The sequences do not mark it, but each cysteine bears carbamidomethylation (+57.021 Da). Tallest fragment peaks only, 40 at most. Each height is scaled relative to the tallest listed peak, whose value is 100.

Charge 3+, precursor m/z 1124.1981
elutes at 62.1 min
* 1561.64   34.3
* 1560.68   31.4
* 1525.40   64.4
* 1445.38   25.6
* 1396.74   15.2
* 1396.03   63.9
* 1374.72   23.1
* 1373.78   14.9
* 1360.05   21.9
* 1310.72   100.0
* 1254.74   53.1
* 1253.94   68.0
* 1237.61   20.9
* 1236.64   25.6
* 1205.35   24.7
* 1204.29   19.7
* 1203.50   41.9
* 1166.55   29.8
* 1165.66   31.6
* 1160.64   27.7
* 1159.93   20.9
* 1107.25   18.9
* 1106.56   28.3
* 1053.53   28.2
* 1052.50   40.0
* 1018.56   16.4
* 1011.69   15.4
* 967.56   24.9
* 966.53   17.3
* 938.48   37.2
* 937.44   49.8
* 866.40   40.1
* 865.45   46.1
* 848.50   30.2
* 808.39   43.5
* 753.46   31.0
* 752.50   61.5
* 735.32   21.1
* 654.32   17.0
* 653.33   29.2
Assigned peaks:
m/z 808.39: y8+
m/z 937.44: y9+
m/z 1052.50: y10+
m/z 1165.66: y11+
m/z 1236.64: y12+
m/z 1373.78: y13+
m/z 1011.69: y18++
m/z 1203.50: y22++
m/z 1253.94: y23++
m/z 1360.05: y25++
m/z 1560.68: y29++
m/z 653.33: b6+
m/z 752.50: b7+
m/z 966.53: b9+
m/z 735.32: b7-NH3+
m/z 865.45: b8+ or y16++
m/z 1159.93: y21++ or b21++
m/z 753.46: b7+ isotope
m/z 938.48: y9+ isotope
m/z 1237.61: y12+ isotope
Possible sequences: {"NHACVAVLTSPAQYEDLQHALDEGGFTAAER": "90%"}
PTMs: only the fixed ones; Elemental formula: C144H220N42O50S; Error: +1.2 ppm; Intensity explained: 49%; Bond coverage: 12 of 30; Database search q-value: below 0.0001; Protein: Bifunctional purine biosynthesis protein PurH (purH, U1F9S8); Location: 140-170; Organism: Cutibacterium granulosum; Neutral mass: 3369.572 Da; Order not fixed by the main ion series: N1-H2, A3-A6, S10-Q13, Y14-Q18, G24-R31

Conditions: The sample was taken from Cutibacterium granulosum DSM 20700. Proteolysis: trypsin. How were the spectra acquired? On Orbitrap Fusion Lumos, using CID. MS2 resolution: low (0.5 m/z tolerance).